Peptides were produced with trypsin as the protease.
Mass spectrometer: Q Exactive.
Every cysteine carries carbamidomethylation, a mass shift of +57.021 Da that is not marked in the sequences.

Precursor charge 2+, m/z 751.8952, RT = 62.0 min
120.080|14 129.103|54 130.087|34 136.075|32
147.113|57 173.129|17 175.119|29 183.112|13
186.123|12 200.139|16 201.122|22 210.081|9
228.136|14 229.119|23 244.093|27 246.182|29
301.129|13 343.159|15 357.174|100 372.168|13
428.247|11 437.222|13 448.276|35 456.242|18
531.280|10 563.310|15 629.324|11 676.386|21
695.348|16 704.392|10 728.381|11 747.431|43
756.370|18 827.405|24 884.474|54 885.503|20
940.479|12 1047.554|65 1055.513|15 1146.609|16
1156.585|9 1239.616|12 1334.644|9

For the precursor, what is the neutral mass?
The expression (m/z − 1.00728) × 2 evaluates to 1501.776 Da.

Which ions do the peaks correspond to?
147.113 y1 | 246.182 y2 | 448.276 y4 | 563.310 y5 | 676.386 y6 | 747.431 y7 | 884.474 y8 | 1047.554 y9 | 1146.609 y10 | 695.348 y12(2+) | 229.119 b2 | 357.174 b3 | 456.242 b4 | 756.370 b6 | 827.405 b7 | 940.479 b8 | 1055.513 b9 | 1156.585 b10 | 129.103 y1-H2O | 130.087 y1-NH3 | 629.324 y11-NH3(2+) | 1239.616 b11-H2O | 201.122 a2 | 428.247 a4 | 200.139 int. QV-CO | 228.136 int. QV | 244.093 int. DQ | 301.129 int. YH | 343.159 int. DQV | 372.168 int. YHA | 136.075 immonium Y

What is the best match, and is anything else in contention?
IDQVYHALDTTVK (prob. 99%)

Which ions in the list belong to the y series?
y1, y2, y4, y5, y6, y7, y8, y9, y10 and y12.

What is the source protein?
Leucyl-cystinyl aminopeptidase (Lnpep, P97629), residues 387 to 399.

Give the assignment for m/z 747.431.
The ion y7 accounts for m/z 747.431: the last 7 residues (ALDTTVK), charge 1+.

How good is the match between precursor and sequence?
The calculated m/z comes out at 751.8961, for an error of -1.2 ppm.